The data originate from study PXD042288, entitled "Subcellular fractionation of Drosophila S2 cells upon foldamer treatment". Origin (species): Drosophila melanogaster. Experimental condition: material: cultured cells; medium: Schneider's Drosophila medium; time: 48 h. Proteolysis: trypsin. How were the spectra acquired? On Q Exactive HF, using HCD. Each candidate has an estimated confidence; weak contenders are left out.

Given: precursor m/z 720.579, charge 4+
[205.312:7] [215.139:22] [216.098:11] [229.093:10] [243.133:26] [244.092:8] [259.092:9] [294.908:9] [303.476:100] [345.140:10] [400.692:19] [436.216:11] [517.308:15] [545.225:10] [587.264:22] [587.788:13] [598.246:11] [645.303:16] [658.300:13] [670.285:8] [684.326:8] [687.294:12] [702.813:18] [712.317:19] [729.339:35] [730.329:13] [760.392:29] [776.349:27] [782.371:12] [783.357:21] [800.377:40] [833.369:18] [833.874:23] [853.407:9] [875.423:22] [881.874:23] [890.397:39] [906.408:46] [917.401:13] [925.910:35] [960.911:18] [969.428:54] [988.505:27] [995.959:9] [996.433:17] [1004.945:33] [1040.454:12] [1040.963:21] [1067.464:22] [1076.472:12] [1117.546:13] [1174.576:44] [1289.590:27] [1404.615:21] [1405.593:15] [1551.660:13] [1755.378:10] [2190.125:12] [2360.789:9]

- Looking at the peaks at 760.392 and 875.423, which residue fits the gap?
  Gap 115.031: aspartate (D), residue mass 115.027.

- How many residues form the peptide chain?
  Residue count: 27.

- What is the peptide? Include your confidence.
  IETNEAAAAASANNFDDGELDQDRVDK - 0.99

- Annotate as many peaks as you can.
  215.139 a2, 216.098 int(TN), 229.093 int(NN), 243.133 b2, 244.092 int(NE), 345.140 int(ETN), 517.308 y4, 587.264 b5, 587.788 y10(2+), 645.303 y11(2+), 658.300 b6, 702.813 y12(2+), 712.317 b7-NH3, 729.339 b7, 760.392 y6, 776.349 y13(2+), 782.371 b8-H2O, 783.357 b8-NH3, 800.377 b8, 833.369 y14(2+), 833.874 y14(2+) 13C, 853.407 b9-H2O, 875.423 y7, 881.874 y15-NH3(2+), 890.397 y15(2+), 917.401 y16-NH3(2+), 925.910 y16(2+), 960.911 y17-NH3(2+), 969.428 y17(2+), 988.505 y8, 996.433 y18-NH3(2+), 1004.945 y18(2+), 1040.454 y19(2+), 1040.963 y19(2+) 13C, 1067.464 y20-NH3(2+), 1117.546 y9, 1174.576 y10, 1289.590 y11, 1404.615 y12